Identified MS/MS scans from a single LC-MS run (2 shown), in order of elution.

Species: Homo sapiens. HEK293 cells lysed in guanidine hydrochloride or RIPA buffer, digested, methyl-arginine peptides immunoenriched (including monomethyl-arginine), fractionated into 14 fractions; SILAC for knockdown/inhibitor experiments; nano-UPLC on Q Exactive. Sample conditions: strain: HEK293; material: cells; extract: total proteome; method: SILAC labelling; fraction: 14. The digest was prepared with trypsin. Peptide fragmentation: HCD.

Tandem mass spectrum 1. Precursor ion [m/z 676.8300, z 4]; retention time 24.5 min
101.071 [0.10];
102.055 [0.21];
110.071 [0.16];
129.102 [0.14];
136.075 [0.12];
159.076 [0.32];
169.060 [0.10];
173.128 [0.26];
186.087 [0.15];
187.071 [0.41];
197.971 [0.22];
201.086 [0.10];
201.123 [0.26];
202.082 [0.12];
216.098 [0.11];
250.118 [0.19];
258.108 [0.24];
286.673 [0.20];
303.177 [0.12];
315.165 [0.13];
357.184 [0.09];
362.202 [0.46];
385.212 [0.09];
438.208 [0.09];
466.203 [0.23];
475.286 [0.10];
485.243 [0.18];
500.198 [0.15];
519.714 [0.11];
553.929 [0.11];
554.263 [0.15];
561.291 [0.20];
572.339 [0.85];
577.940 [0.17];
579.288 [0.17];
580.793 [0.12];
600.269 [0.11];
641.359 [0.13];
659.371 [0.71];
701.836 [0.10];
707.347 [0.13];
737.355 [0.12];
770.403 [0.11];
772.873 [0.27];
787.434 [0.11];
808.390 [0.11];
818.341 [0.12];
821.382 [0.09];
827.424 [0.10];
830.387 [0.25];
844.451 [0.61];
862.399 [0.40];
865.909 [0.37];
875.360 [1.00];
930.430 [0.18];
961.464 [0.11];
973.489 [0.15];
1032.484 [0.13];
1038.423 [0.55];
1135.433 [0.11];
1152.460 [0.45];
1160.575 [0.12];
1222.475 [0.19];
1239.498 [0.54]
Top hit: DAAAHLQTSHKPSAEDAEGQSPLSQK via the M+1 peak (prob. 90%)
Matched peaks:
362.202 y3
475.286 y4
572.339 y5
286.673 y5++
659.371 y6
787.434 y7
844.451 y8
973.489 y9
187.071 b2
258.108 b3
466.203 b5
579.288 b6
707.347 b7
808.390 b8
1032.484 b10
1160.575 b11
580.793 b11++
772.873 b15++
830.387 b16++
553.929 b16+++
865.909 b17++
930.430 b18++
129.102 y1-H2O
641.359 y6-H2O
770.403 y7-NH3
385.212 y7-H2O++
827.424 y8-NH3
169.060 b2-H2O
821.382 b16-H2O++
159.076 a2
438.208 a5
173.128 internal LS-CO
186.087 internal GQ
201.086 internal AE
201.123 internal LS
216.098 internal QS
500.198 internal PSAED
101.071 imm Q
102.055 imm E
110.071 imm H
554.263 b16+++ iso1

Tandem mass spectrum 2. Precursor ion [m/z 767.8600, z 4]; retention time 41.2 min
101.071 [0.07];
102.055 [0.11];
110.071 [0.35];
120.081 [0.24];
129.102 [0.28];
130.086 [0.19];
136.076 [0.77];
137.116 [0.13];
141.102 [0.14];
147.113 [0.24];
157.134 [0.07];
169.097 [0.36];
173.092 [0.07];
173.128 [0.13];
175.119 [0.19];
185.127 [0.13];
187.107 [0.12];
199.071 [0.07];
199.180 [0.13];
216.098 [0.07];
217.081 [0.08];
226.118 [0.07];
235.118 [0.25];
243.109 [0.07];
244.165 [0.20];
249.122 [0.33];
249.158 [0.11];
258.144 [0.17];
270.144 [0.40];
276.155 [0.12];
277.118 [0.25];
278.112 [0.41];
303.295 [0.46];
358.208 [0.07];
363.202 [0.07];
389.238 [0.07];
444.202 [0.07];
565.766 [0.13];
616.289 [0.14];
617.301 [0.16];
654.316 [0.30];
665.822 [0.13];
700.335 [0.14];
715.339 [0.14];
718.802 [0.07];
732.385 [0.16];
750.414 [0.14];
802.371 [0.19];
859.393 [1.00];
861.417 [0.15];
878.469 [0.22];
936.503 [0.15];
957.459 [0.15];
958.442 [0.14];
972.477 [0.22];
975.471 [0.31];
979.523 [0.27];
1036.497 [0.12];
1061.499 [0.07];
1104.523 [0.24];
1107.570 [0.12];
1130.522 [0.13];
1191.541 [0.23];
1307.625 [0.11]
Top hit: EFAPATPPSTPHNSSVGSLSENEQNTIEK (prob. 90%)
Matched peaks:
147.113 y1
276.155 y2
389.238 y3
732.385 y6
861.417 y7
975.471 y8
1104.523 y9
1191.541 y10
277.118 b2
617.301 b6
129.102 y1-H2O
130.086 y1-NH3
258.144 y2-H2O
957.459 y8-H2O
958.442 y8-NH3
802.371 b16-NH3++
102.055 a1
249.122 a2
270.144 internal PAT
101.071 imm Q
110.071 imm H
120.081 imm F